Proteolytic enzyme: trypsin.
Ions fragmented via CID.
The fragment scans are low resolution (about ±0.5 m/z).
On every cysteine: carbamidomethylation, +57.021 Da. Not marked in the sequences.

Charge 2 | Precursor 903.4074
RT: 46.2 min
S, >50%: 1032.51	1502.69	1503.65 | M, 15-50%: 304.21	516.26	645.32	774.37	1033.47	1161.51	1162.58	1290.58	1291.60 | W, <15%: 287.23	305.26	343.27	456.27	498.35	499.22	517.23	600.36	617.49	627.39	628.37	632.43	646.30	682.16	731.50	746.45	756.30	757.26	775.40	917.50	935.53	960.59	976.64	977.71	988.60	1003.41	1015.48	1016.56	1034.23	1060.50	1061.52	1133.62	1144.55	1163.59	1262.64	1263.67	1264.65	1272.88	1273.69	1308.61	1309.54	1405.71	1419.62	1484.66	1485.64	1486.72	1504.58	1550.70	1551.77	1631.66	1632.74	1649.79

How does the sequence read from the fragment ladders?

The precursor at m/z 903.4074, charge 2+, has a neutral mass of 1804.800 Da.

Reading from the C-terminal end, the y series starts at water plus a proton (19.018):
y2 304.21: +285.19 = a mass that would fit E + R, or V + W
y4 516.26: +212.05 = a mass that would fit D + P, or L/I + V
y6 774.37: +258.11 = possibly E + E
y8 1003.41: +229.04 = a mass that would fit D + N, or K/Q + T
y9 1060.50: +57.09 = G
y10 1161.51: +101.01 = T
y11 1308.61: +147.10 = F
y13 1550.70: +242.09 = a mass that would fit E + L/I, or K/Q + N
Final y -> MH+: 255.11 = a mass that would fit R + V

b series, read from the N-terminus, starting from a proton (1.007):
b 498.35: +497.34 = an unread stretch
b 746.45: +248.10 = a mass that would fit F + T, or M(+15.99) + T
b 917.50: +171.05 = a mass that would fit G + N
b 1032.51: +115.01 = D
b 1290.58: +258.07 = possibly E + E
b 1502.69: +212.11 = a mass that would fit D + P, or L/I + V
b 1631.66: +128.97 = E
Difference between MH+ less water and the last b ion: 156.14 = R

b 917.50 plus y 1003.41 differs from the neutral mass plus two protons by 114.10 = N

Together the steps give [255.11][242.09]FTGND[258.07][212.11]ER, with each open stretch written as its mass.

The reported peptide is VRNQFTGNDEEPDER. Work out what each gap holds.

255.11 = VR (calculated 255.170)
242.09 = NQ (calculated 242.102)
258.07 = EE (calculated 258.085)
212.11 = PD (calculated 212.080)
Peptide mass: 1804.798 Da (calculated).

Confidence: 99%
Marked peaks: [(287.23, "y(2)-NH3"), (304.21, "y(2)"), (498.35, "b(4)"), (499.22, "y(4)-NH3"), (516.26, "y(4)"), (517.23, "y(4) isotope"), (617.49, "a(5)"), (645.32, "y(5) or b(5)"), (746.45, "b(6)"), (756.30, "y(6)-H2O"), (774.37, "y(6)"), (775.40, "y(6) isotope"), (917.50, "b(8)"), (1003.41, "y(8)"), (1015.48, "b(9)-NH3"), (1016.56, "b(9)-NH3 isotope"), (1032.51, "b(9)"), (1033.47, "b(9) isotope"), (1060.50, "y(9)"), (1061.52, "y(9) isotope"), (1133.62, "a(10)"), (1161.51, "y(10)"), (1162.58, "y(10) isotope"), (1262.64, "a(11)"), (1273.69, "b(11)-NH3"), (1290.58, "b(11)"), (1291.60, "b(11) isotope"), (1308.61, "y(11)"), (1309.54, "y(11) isotope"), (1419.62, "y(12)-NH3"), (1484.66, "b(13)-H2O"), (1485.64, "b(13)-NH3"), (1486.72, "b(13)-NH3 isotope"), (1502.69, "b(13)"), (1503.65, "b(13) isotope"), (1550.70, "y(13)"), (1551.77, "y(13) isotope"), (1631.66, "b(14)"), (1632.74, "b(14) isotope")]